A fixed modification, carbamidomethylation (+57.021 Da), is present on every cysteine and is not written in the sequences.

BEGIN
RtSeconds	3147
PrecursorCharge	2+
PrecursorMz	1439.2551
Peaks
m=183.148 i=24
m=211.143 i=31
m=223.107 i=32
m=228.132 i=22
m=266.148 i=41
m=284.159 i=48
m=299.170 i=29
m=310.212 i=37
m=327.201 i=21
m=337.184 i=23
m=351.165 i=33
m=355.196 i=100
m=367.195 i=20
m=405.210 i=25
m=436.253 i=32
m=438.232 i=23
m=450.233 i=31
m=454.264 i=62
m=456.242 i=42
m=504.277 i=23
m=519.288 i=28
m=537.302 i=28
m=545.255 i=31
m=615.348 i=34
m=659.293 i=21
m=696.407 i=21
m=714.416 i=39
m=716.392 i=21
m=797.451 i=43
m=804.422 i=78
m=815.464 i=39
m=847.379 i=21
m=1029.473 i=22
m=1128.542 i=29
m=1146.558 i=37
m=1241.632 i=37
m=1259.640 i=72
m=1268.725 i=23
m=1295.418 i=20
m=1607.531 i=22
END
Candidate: TADEKNTSLSVLPIVGTFVTPSVAVGAGF
Reliability: very likely
Also possible: none found
Calculated mass: 2876.5171 Da; Mass error: -7.5 ppm; Intensity explained: 63%; Source protein: Uncharacterized protein (Fjoh_3442, A5FEB7); Location: 43-71; Organism: Flavobacterium johnsoniae; Peptide ends: one end was not made by the enzyme
Ions assigned: 223.107 -> y2+, 228.132 -> int. AVG, 266.148 -> int. PSV-H2O, 284.159 -> int. PSV, 299.170 -> int. AVGA, 310.212 -> int. VLP, 327.201 -> int. VAVG, 351.165 -> y4+, 355.196 -> int. PSVA, 405.210 -> int. VGTF, 450.233 -> y5+, 454.264 -> int. PSVAV, 545.255 -> b5+, 615.348 -> int. PIVGTF, 659.293 -> b6+, 804.422 -> y9+, 847.379 -> b8+, 1029.473 -> b10-H2O+, 1128.542 -> b11-H2O+, 1146.558 -> b11+, 1241.632 -> b12-H2O+, 1259.640 -> b12+

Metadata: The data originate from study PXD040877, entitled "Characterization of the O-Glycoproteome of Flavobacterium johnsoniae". The sample material stems from Flavobacterium johnsoniae UW101. Sample conditions: strain: UW101; material: soluble fraction; extract: SDS-PAGE gel bands, trypsin digest. Digested with trypsin. Instrument | Orbitrap Fusion Lumos.